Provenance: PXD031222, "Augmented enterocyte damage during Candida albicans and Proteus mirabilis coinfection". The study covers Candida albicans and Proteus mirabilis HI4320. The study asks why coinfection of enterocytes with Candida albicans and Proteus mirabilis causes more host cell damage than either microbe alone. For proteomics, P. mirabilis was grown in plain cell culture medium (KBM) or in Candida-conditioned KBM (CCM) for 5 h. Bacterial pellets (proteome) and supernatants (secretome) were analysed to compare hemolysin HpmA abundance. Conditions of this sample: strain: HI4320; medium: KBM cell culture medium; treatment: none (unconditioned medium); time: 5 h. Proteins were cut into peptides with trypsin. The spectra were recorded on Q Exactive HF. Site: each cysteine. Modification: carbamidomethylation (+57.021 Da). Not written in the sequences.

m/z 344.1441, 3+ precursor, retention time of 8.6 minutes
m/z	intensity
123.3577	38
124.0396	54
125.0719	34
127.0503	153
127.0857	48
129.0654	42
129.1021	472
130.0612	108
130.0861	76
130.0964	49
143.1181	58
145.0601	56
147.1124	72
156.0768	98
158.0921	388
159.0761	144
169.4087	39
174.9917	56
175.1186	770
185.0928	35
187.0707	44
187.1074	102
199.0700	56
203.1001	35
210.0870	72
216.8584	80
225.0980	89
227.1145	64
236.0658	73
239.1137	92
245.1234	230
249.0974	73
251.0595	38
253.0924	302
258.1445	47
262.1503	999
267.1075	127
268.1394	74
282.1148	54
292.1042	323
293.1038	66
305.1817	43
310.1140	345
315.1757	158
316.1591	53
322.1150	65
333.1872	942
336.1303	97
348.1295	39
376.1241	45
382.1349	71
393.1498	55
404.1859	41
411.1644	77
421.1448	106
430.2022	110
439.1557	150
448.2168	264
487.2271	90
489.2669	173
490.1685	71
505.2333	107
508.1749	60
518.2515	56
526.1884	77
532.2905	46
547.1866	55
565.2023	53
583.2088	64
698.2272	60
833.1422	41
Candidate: GDHESGDASR - 99%
Modified residues: none
Chemical formula: C38H59N15O19
Monoisotopic mass: 1029.4112 Da
Precursor mass error: -0.7 ppm
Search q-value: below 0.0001
Observed mass: 1029.410 Da
Residues the ladder does not order: G1-H3
Marked peaks:
y1	175.1186
y2	262.1503
y3	333.1872
y4	448.2168
y5	505.2333
b3	310.1140
b4	439.1557
b5	526.1884
b6	583.2088
y1-NH3	158.0921
y2-NH3	245.1234
y3-H2O	315.1757
y3-NH3	316.1591
y4-H2O	430.2022
y5-H2O	487.2271
b4-H2O	421.1448
b5-H2O	508.1749
b6-H2O	565.2023
a2	145.0601
a4	411.1644
int AS	159.0761
int DA	187.0707
int DH-CO	225.0980
int HE-CO	239.1137
int HE-H2O	249.0974
int DH	253.0924
int HE	267.1075
int DHE	382.1349